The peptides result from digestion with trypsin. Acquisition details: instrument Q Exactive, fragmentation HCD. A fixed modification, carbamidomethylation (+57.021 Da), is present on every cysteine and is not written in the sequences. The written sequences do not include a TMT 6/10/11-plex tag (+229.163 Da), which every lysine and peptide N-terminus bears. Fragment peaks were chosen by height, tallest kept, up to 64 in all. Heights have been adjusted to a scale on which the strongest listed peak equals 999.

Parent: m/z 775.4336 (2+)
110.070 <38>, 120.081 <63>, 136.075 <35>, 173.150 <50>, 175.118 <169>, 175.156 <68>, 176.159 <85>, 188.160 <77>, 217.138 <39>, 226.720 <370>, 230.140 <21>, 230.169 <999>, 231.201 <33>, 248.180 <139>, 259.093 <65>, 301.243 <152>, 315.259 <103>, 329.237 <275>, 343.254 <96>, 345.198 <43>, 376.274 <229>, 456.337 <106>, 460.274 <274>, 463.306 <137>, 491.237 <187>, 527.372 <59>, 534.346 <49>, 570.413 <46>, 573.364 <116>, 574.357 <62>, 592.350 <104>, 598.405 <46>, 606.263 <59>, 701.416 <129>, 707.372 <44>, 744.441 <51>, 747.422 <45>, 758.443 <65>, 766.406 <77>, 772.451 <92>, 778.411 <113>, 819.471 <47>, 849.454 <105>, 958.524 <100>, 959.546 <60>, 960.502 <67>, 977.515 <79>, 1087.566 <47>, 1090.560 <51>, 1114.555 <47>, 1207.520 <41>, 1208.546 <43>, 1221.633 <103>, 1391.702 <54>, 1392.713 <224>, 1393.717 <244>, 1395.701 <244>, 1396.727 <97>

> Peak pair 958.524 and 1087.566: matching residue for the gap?
Gap of 129.042 observed, consistent with residue mass 129.043 for glutamate (E).

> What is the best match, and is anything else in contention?
VMIQAADESK
Certainty: 99%

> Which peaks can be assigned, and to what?
376.274	y1+
463.306	y2+
592.350	y3+
707.372	y4+
778.411	y5+
849.454	y6+
977.515	y7+
1221.633	y9+
329.237	b1+
460.274	b2+
573.364	b3+
701.416	b4+
772.451	b5+
958.524	b7+
1087.566	b8+
960.502	y7-NH3+
301.243	a1+
230.169	tag ion
574.357	b3+ isotope

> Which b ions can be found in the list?
b1, b2, b3, b4, b5, b7 and b8.

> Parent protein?
Peroxisomal adenine nucleotide carrier 1 (PNC1, Q9MA90), residues 230 to 239 (not unique: other genes encoding it, 1).

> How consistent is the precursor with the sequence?
The error is -3.9 ppm, given a calculated m/z of 775.4366.

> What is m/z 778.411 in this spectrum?
Assignment for m/z 778.411: y5+, i.e. the last 5 residues (ADESK), charge 1+.